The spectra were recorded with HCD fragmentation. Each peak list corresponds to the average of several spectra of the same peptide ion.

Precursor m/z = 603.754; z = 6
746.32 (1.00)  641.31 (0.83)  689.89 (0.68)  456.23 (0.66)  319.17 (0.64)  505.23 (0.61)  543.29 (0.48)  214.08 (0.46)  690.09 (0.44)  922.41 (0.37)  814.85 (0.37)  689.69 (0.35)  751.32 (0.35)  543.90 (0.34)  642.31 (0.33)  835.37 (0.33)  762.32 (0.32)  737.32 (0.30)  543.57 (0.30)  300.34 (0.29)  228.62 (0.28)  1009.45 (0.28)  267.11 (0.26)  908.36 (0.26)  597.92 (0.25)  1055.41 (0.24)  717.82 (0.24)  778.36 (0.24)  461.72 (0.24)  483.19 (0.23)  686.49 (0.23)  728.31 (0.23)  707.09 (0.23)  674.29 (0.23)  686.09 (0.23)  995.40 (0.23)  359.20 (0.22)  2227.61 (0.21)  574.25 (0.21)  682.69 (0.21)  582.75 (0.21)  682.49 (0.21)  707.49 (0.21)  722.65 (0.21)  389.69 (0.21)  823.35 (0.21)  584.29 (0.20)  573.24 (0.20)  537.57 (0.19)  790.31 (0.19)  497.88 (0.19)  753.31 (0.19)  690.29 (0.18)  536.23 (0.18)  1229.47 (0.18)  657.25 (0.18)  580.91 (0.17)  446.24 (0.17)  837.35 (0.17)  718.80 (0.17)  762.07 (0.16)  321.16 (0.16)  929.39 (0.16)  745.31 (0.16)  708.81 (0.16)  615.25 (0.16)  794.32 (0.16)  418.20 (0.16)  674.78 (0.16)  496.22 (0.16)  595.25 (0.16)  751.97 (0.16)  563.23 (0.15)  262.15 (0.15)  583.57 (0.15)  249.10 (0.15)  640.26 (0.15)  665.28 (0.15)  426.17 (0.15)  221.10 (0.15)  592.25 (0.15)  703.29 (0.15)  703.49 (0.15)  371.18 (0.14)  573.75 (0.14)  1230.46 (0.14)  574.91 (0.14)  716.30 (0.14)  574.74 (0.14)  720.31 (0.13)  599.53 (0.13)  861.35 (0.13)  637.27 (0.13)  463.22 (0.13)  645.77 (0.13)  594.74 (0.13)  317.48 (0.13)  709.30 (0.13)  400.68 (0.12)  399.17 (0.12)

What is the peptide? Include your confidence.
1. SSGFGHHESSSEHSSGYTQHGSGSGHSSGHGQHGSR (99%)

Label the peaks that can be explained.
b3-H2O 214.08, y4(2+) 228.62, internal HE-H2O 249.10, y2 262.15, internal HE 267.11, y3 319.17, y6(2+) 321.16, y7(2+) 389.69, internal GFGH 399.17, y8(2+) 418.20, y4 456.23, y9(2+) 461.72, y10-H2O(2+) 496.22, y16(3+) 497.88, y10(2+) 505.23, y17(3+) 543.57, y17(3+) 13C 543.90, b6 573.24, y11(2+) 573.75, y34(6+) 574.74, y34(6+) 13C 574.91, y5 584.29, b12(2+) 615.25, y13-NH3(2+) 637.27, y6 641.31, y6 13C 642.31, y13(2+) 645.77, y14-H2O(2+) 665.28, y14(2+) 674.29, b13-H2O(2+) 674.78, y15-H2O(2+) 708.81, y15-NH3(2+) 709.30, y15(2+) 717.82, y16-H2O(2+) 737.32, y16(2+) 746.32, y23(3+) 751.32, y7 778.36, b16-H2O(2+) 790.31, y17(2+) 814.85, y8 835.37, b9-H2O 908.36, y9 922.41, y19(2+) 929.39, b19(2+) 995.40, y10 1009.45, b20-NH3(2+) 1055.41, b12 1229.47, b12 13C 1230.46